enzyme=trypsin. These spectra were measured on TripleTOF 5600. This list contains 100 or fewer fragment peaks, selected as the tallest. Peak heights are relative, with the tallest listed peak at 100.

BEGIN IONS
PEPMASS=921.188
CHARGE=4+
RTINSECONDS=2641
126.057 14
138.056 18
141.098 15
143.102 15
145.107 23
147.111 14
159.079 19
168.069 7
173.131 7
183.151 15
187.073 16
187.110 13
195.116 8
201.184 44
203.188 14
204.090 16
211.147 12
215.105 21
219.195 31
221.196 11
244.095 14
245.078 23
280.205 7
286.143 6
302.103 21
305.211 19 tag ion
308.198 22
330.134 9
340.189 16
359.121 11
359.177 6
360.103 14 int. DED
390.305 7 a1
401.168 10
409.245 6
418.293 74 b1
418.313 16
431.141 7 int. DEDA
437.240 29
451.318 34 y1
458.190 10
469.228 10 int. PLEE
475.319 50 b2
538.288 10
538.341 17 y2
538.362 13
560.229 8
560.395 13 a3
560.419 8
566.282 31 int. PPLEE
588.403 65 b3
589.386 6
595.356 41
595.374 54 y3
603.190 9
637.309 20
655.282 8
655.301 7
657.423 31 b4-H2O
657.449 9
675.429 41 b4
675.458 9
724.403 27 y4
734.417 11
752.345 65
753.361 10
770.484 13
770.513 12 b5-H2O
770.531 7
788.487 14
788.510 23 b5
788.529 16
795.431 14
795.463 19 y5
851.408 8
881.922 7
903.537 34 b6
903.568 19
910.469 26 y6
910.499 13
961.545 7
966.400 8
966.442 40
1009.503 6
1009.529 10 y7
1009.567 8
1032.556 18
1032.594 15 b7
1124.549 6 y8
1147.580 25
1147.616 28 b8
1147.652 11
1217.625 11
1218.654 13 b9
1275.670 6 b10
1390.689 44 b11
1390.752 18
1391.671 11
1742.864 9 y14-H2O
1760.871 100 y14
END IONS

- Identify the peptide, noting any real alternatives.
  #1 [iTRAQ8plex]-LGLSIDEDAGDVDADMPPLEEADVDAEGSK[iTRAQ8plex] 0.99